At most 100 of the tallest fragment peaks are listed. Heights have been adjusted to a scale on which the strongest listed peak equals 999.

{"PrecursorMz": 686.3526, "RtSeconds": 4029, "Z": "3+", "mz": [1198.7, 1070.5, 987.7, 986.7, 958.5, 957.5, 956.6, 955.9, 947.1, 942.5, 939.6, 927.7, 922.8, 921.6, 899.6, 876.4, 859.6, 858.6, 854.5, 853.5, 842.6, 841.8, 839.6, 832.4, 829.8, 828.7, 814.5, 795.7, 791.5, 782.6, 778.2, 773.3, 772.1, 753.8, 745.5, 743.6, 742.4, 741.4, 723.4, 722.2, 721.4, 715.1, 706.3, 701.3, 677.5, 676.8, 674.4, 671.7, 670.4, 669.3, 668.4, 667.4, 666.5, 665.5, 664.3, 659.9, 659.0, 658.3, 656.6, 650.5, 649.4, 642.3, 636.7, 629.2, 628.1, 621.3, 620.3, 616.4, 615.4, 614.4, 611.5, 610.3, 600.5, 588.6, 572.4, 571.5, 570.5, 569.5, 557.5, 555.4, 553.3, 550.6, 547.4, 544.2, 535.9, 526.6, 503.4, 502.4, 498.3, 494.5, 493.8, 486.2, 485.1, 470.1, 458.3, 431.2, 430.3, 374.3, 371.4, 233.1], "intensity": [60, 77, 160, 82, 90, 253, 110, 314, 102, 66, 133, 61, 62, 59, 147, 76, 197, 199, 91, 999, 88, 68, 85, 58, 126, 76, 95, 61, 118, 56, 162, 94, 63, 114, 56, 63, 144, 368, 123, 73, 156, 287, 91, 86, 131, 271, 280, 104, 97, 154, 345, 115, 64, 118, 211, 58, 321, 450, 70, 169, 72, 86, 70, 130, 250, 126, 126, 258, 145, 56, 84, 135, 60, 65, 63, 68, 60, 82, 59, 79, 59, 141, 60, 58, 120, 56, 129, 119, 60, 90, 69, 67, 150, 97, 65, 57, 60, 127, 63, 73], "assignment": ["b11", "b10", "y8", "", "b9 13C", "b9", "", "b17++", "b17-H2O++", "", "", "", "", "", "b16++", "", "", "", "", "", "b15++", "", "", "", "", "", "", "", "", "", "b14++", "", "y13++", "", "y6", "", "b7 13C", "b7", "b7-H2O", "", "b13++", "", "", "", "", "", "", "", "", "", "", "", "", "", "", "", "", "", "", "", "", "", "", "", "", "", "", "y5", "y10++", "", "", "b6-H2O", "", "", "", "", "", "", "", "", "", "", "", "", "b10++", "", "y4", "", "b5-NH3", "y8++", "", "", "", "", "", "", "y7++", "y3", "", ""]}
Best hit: EGAEQIISEIQNQ[Deamidated]LQ[Deamidated]NLK
Est. probability: 0.65
Close rivals: EGAEQIISEIQNQ[Deamidated]LQN[Deamidated]LK (confidence 0.20); EGAEQIISEIQN[Deamidated]QLQ[Deamidated]NLK (confidence 0.05)
The site of the modification is ambiguous.
Measured neutral mass: 2056.036 Da

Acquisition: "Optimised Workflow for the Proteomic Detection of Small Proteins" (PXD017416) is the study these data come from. Origin (species): Bacillus subtilis subsp. subtilis str. 168. Proteolysis was carried out with trypsin. Acquired with CID fragmentation. Fragment tolerance: 0.5 m/z.